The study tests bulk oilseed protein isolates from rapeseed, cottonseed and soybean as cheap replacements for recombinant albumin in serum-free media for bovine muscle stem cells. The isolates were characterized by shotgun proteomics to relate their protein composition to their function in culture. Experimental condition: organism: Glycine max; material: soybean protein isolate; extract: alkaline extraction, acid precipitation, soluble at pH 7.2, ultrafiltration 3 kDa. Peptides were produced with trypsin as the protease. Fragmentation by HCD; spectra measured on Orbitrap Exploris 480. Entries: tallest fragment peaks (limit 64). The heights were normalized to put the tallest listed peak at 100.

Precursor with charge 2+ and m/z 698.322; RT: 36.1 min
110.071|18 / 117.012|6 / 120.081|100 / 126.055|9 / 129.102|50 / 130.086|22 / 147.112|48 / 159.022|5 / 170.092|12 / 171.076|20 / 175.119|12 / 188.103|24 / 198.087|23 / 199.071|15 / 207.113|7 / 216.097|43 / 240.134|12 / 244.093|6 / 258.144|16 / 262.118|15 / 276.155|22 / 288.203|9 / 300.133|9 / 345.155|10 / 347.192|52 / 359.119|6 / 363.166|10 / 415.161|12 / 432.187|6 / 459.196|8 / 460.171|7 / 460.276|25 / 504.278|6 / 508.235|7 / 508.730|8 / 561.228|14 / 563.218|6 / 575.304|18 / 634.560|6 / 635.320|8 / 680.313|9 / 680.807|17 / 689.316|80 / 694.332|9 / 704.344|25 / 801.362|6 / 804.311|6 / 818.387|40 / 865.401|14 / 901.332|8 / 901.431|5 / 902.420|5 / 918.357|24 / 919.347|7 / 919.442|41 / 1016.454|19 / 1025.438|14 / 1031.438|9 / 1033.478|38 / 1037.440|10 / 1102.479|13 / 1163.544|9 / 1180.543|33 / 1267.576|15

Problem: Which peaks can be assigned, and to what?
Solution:
120.08,Imm-F
129.10,y1-H2O
130.09,y1-NH3
147.11,y1
188.10,a2
198.09,b2-H2O
199.07,b2-NH3
216.10,b2
244.09,int(NE)
258.14,y2-H2O
262.12,int(FN)
276.16,y2
345.16,b3-H2O
347.19,y3
359.12,int(NED)
363.17,b3
459.20,b4-H2O
460.28,y4
508.24,y9-H2O²⁺
508.73,y9-NH3²⁺
561.23,b5-NH3
575.30,y5
689.32,prec-H2O²⁺
704.34,y6
801.36,y7-NH3
804.31,b7-NH3
818.39,y7
901.43,y8-H2O
918.36,b8-H2O
919.35,b8-NH3
919.44,y8
1016.45,y9-NH3
1031.44,b9-H2O
1033.48,y9
1102.48,b10-H2O
1180.54,y10
1267.58,y11

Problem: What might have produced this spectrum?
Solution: QSFNTNEDIAEK (0.99)